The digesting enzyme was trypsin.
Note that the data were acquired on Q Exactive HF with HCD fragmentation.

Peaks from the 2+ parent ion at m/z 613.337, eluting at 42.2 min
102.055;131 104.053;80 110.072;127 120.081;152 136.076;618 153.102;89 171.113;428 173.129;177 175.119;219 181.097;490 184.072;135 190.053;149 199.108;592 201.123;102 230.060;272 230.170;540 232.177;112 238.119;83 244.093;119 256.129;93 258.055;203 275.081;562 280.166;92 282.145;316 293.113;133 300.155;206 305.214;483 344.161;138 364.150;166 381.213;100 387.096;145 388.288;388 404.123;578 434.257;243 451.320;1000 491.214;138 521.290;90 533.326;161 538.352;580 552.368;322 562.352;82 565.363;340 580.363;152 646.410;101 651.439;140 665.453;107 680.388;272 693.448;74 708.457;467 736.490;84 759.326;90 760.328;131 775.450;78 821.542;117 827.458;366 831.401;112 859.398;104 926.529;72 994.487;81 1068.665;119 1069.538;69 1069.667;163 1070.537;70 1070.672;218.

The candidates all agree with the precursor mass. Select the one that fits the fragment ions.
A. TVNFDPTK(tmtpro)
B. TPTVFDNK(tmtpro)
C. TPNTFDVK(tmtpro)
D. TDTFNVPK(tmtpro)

Answer B: TPTVFDNK(tmtpro). Ion types: b and y; matched: 3 for A, 7 for B, 2 for C and 1 for D.

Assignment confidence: 90%
Annotated peaks: {"F immonium": 120.08, "a(2)": 171.11, "b(2)-18": 181.10, "b(2)": 199.11, "b(3)-18": 282.15, "b(3)": 300.16, "intact tag": 305.21, "b(4)-18": 381.21, "y(1)": 451.32, "y(2)": 565.36, "y(3)": 680.39, "y(4)": 827.46, "y(5)": 926.53}